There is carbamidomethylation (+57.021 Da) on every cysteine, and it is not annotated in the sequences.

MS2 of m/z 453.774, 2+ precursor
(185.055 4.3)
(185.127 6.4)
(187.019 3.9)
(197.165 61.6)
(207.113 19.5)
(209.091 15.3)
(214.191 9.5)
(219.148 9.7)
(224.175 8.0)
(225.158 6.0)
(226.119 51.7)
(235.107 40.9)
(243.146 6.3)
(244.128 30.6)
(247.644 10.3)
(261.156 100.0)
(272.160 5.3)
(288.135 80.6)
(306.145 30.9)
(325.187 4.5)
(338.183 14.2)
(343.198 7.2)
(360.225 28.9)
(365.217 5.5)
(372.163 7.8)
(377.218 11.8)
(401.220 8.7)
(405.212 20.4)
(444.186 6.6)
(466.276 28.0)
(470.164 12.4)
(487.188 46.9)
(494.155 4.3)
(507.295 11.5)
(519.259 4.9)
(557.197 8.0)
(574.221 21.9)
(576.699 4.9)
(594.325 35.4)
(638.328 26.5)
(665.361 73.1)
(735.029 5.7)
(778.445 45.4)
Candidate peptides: {"KIASFVNK": 0.99}
PTMs: none
Calculated mass: 905.5335 Da
Protein: Engulfment and cell motility protein 1 (ELMO1, Q92556)
Location: 183-190
Taxon: Homo sapiens
Observed mass: 905.533 Da
Ions assigned:
214.191 a2
224.175 b2-H2O
225.158 b2-NH3
243.146 y2-H2O
244.128 y2-NH3
261.156 y2
272.160 IAS internal
288.135 ASF-H2O internal
306.145 ASF internal
343.198 y3-NH3
360.225 y3
405.212 ASFV internal
507.295 y4
594.325 y5
665.361 y6
778.445 y7

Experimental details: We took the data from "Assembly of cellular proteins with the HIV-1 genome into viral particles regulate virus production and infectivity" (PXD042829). Species: Homo sapiens. Experimental condition: strain: SupT1; material: Flag immunoprecipitate from cell lysate. The digesting enzyme was trypsin. The mass spectrometer was Q Exactive. The peak lists were processed by MaxQuant, which moves fragments of known charge to their 1+ m/z.